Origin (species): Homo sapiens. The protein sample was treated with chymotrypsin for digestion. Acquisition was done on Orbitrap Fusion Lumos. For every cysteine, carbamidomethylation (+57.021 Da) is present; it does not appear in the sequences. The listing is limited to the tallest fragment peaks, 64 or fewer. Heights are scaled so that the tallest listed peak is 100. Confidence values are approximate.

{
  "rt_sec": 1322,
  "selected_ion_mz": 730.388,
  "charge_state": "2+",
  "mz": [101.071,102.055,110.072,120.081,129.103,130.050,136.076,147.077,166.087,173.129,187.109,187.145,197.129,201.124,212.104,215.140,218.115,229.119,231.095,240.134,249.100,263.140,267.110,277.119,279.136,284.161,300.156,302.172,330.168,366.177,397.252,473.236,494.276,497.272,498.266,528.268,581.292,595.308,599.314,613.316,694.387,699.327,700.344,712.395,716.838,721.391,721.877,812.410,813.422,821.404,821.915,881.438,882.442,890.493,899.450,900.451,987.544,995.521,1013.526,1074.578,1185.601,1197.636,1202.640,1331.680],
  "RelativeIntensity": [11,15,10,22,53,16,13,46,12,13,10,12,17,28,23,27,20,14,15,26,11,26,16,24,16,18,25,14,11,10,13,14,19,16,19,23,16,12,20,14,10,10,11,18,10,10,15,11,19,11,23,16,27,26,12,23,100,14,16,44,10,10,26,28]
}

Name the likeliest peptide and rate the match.
KEQSPPGLRGFPF - secure

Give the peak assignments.
101.071 [imm(Q)] | 102.055 [imm(E)] | 120.081 [imm(F)] | 166.087 [y1+] | 240.134 [b2-H2O+] | 263.140 [y2+] | 473.236 [b4+] | 494.276 [y9++] | 497.272 [b9++] | 721.391 [p-H2O++] | 721.877 [p-NH3++] | 890.493 [y8+] | 987.544 [y9+] | 1074.578 [y10+] | 1185.601 [y11-NH3+] | 1197.636 [b11+] | 1202.640 [y11+] | 1331.680 [y12+]

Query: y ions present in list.
y1, y2, y8, y9, y10, y11 and y12.

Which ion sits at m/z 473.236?
Peak m/z 473.236 -> b4+: the first 4 residues (KEQS), charge 1+.

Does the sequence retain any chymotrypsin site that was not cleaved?
The missed-cleavage count is 1, with no cut after L8.